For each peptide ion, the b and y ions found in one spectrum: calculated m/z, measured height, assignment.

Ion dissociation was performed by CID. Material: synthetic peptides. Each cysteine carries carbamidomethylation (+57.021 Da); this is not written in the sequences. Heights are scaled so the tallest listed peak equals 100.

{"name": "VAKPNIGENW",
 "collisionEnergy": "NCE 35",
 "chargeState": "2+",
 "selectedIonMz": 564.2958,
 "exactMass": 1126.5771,
 "Mz": [171.113, 205.097, 299.208, 312.197, 319.140, 396.261, 405.229, 448.183, 462.251, 479.243, 505.204, 510.303, 514.762, 618.288, 623.388, 680.409, 732.331, 809.452, 829.384, 923.495, 957.479, 1028.516],
 "abundance": [5, 12, 13, 1, 26, 1, 1, 5, 11, 11, 25, 9, 7, 8, 51, 7, 1, 38, 100, 42, 38, 4],
 "assignment": ["b2", "y1", "b3", "b6++", "y2", "b4", "b8++", "y3", "b9++", "y8++", "y4", "b5", "y9++", "y5", "b6", "b7", "y6", "b8", "y7", "b9", "y8", "y9"]}

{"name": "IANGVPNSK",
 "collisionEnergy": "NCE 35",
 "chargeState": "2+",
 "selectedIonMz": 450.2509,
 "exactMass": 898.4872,
 "Mz": [147.113, 185.128, 223.124, 234.145, 299.171, 301.169, 348.188, 356.193, 358.190, 393.709, 445.241, 455.261, 544.309, 552.314, 601.330, 666.357, 715.373, 753.389, 786.410],
 "abundance": [2, 26, 1, 3, 13, 1, 2, 7, 21, 4, 53, 1, 10, 2, 26, 2, 100, 2, 14],
 "assignment": ["y1", "b2", "y4++", "y2", "b3", "y6++", "y3", "b4", "y7++", "y8++", "y4", "b5", "y5", "b6", "y6", "b7", "y7", "b8", "y8"]}

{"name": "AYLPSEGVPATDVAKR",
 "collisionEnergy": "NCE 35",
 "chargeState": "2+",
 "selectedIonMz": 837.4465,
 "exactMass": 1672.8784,
 "Mz": [235.108, 303.214, 348.192, 374.251, 429.246, 445.245, 473.319, 507.291, 532.277, 571.812, 588.346, 615.328, 661.319, 663.854, 689.394, 718.341, 720.396, 750.391, 760.431, 801.928, 817.409, 857.484, 914.462, 956.552, 985.499, 1013.574, 1086.547, 1142.616, 1201.573, 1229.648, 1300.642, 1326.701, 1371.679, 1439.785, 1499.774, 1602.849],
 "abundance": [1, 1, 2, 1, 1, 1, 7, 1, 1, 2, 2, 2, 3, 98, 2, 2, 27, 1, 2, 1, 15, 100, 1, 6, 1, 21, 1, 3, 2, 4, 1, 23, 1, 1, 1, 1],
 "assignment": ["b2", "y2", "b3", "y3", "y8++", "b4", "y4", "y10++", "b5", "y11++", "y5", "y12++", "b6", "y13++", "y6", "b7", "y14++", "b15++", "y7", "y15++", "b8", "y8", "b9", "y9", "b10", "y10", "b11", "y11", "b12", "y12", "b13", "y13", "b14", "y14", "b15", "y15"]}

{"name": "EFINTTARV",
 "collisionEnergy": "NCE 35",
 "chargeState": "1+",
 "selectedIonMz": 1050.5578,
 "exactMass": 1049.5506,
 "Mz": [345.224, 390.202, 446.272, 504.245, 547.320, 605.293, 661.363, 706.341, 774.447, 777.378, 921.515, 933.479],
 "abundance": [4, 1, 6, 2, 8, 4, 6, 3, 6, 3, 100, 86],
 "assignment": ["y3", "b3", "y4", "b4", "y5", "b5", "y6", "b6", "y7", "b7", "y8", "b8"]}

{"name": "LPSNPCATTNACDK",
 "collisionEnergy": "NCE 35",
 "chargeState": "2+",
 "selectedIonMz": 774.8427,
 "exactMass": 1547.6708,
 "Mz": [262.140, 298.176, 405.177, 412.219, 422.170, 493.208, 509.272, 569.237, 607.250, 626.258, 669.302, 708.298, 718.301, 740.340, 809.346, 841.387, 880.383, 1040.414, 1056.478, 1127.515, 1137.466, 1251.509, 1287.546, 1338.541, 1402.573, 1435.594],
 "abundance": [2, 4, 1, 23, 12, 11, 5, 36, 10, 5, 11, 32, 86, 11, 36, 5, 21, 12, 5, 4, 100, 12, 8, 16, 11, 1],
 "assignment": ["y2", "b3", "y7++", "b4", "y3", "y4", "b5", "y10++", "y5", "y11++", "b6", "y6", "y13++", "b7", "y7", "b8", "y8", "y9", "b10", "b11", "y10", "y11", "b12", "y12", "b13", "y13"]}

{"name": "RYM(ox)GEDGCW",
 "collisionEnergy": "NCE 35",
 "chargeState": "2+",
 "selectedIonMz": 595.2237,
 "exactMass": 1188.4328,
 "Mz": [205.097, 320.172, 327.139, 365.128, 384.653, 413.163, 422.149, 467.207, 493.179, 524.229, 537.176, 653.271, 666.219, 723.240, 768.298, 825.320, 870.276, 985.350, 1033.339],
 "abundance": [28, 4, 1, 9, 1, 5, 11, 14, 15, 2, 14, 25, 1, 8, 13, 12, 4, 100, 1],
 "assignment": ["y1", "b2", "b5++", "y2", "b6++", "b7++", "y3", "b3", "b8++", "b4", "y4", "b5", "y5", "y6", "b6", "b7", "y7", "b8", "y8"]}

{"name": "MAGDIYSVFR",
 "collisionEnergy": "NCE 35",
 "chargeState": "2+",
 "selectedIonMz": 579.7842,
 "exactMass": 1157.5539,
 "Mz": [175.119, 203.085, 260.106, 322.187, 336.179, 375.133, 392.721, 421.256, 450.235, 488.217, 508.288, 514.264, 651.281, 671.351, 738.313, 784.435, 837.381, 899.462, 956.484, 984.450, 1027.521],
 "abundance": [12, 13, 4, 14, 2, 18, 4, 15, 5, 43, 42, 16, 17, 100, 6, 28, 3, 10, 54, 9, 18],
 "assignment": ["y1", "b2", "b3", "y2", "y5++", "b4", "y6++", "y3", "y7++", "b5", "y4", "y9++", "b6", "y5", "b7", "y6", "b8", "y7", "y8", "b9", "y9"]}